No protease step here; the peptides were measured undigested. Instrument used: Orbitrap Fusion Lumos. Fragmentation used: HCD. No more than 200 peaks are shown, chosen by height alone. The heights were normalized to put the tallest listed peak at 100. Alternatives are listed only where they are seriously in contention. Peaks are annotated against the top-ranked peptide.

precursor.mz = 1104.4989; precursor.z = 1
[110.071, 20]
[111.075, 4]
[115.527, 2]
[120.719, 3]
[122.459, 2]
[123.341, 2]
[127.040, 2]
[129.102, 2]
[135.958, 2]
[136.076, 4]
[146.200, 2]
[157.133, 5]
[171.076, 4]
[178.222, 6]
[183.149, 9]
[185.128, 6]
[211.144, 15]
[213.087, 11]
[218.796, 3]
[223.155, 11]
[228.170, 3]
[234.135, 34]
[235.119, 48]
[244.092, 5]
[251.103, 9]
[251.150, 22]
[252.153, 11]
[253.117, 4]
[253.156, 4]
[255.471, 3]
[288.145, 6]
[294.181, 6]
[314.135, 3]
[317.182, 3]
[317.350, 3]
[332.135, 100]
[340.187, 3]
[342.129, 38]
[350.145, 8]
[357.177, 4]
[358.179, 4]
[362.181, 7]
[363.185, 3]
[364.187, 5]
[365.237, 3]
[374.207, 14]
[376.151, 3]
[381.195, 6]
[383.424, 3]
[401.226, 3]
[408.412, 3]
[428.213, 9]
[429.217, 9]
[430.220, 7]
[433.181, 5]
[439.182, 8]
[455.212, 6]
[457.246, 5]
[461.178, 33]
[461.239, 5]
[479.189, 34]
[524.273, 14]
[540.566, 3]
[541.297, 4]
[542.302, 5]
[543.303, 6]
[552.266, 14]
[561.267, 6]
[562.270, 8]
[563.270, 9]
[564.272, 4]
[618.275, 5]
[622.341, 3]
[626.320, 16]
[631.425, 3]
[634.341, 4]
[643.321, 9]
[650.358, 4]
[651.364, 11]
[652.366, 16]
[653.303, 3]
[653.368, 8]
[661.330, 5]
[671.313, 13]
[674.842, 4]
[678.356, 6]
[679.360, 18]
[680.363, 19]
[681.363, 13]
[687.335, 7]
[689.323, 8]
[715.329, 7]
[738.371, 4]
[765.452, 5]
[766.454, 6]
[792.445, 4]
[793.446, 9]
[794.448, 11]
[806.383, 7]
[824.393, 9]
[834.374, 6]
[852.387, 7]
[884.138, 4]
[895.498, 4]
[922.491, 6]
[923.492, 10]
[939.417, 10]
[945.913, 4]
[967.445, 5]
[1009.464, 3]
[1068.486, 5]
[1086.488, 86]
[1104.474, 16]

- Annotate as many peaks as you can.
  m/z 1086.49: parent-18
m/z 235.12: b2
m/z 342.13: int PDE
m/z 479.19: b4
m/z 461.18: b4-18
m/z 110.07: H immonium
m/z 626.32: y5
m/z 374.21: int PLY
m/z 552.27: int PDEPL
m/z 671.31: b6-18
m/z 939.42: b8
m/z 824.39: a7
m/z 439.18: int PDEP
m/z 689.32: b6
m/z 350.15: b3
m/z 852.39: b7
m/z 715.33: int PDEPLY
m/z 834.37: b7-18
m/z 455.21: int DEPL
m/z 967.45: y8
m/z 364.19: int LYS
m/z 461.24: int PLYS
m/z 661.33: a6
m/z 253.12: y2
m/z 136.08: Y immonium
m/z 111.08: H immonium isotope
m/z 340.19: int EPL

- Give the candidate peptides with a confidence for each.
  1) HPDEPLYSF (very strong)

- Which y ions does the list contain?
  y2, y5 and y8.

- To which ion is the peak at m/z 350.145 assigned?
  The annotation at m/z 350.145 is b3, which stands for the first 3 residues (HPD), charge 1+.

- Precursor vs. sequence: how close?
  Compared with the calculated m/z (1104.4997), the error amounts to -0.7 ppm.